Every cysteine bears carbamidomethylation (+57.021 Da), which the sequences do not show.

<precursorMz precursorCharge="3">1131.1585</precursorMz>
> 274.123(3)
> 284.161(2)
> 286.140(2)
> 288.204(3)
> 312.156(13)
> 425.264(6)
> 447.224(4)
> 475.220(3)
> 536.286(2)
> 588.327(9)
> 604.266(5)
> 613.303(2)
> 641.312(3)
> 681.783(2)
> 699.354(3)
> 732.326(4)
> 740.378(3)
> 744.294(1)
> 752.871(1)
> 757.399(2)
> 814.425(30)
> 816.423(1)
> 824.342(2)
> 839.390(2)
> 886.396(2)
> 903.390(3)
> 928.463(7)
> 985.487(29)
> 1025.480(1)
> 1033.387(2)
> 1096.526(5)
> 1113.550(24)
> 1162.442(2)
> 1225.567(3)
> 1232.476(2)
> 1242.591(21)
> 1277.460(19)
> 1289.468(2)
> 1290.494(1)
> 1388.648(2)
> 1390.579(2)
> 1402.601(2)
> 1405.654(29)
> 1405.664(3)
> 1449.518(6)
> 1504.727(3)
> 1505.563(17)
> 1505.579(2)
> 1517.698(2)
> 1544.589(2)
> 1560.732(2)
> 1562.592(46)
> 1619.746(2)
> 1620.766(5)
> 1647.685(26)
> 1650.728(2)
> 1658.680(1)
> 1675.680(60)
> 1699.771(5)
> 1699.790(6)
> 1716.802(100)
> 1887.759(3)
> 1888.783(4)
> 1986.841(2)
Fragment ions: y2 at 288.204, y3 at 425.264, y4 at 588.327, y6 at 814.425, y7 at 928.463, y8 at 985.487, y9 at 1113.550, y10 at 1242.591, y11 at 1405.654, y12 at 1504.727, y12++ at 752.871, y13 at 1619.746, y14 at 1716.802, b2 at 274.123, b8 at 1033.387, b9 at 1162.442, b10 at 1277.460, b12 at 1505.563, b13 at 1562.592, b14 at 1675.680, b16 at 1887.759, b17 at 1986.841, y5-H2O at 699.354, y9-NH3 at 1096.526, y10-NH3 at 1225.567, y14-NH3 at 1699.771, b12-H2O++ at 744.294, b13-H2O at 1544.589, a14 at 1647.685, internal LDG at 286.140, internal PDV at 312.156, internal PDVY at 475.220, internal PDVYE at 604.266, internal PDVYEQ at 732.326
Top candidate: LCDEEDRDEDLDGIPDVYEQGNPEYHLR, probability 99%
Calculated monoisotopic mass: 3390.4583 Da
Explained intensity: 86%
Bond coverage: 18 of 27
From protein: Na(+)/H(+) antiporter NhaA (nhaA, A0ABY3Z116)
Observed mass: 3390.454 Da

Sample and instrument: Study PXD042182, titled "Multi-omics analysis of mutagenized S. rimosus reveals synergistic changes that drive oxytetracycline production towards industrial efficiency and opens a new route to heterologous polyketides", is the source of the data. Taxon: Streptomyces rimosus subsp. rimosus. Conditions of this sample: material: cells. Digestion of the proteins employed trypsin. Instrument for these spectra: Q Exactive HF. Peaks come from MaxQuant's processed lists, in which most multiply charged fragments are given as 1+.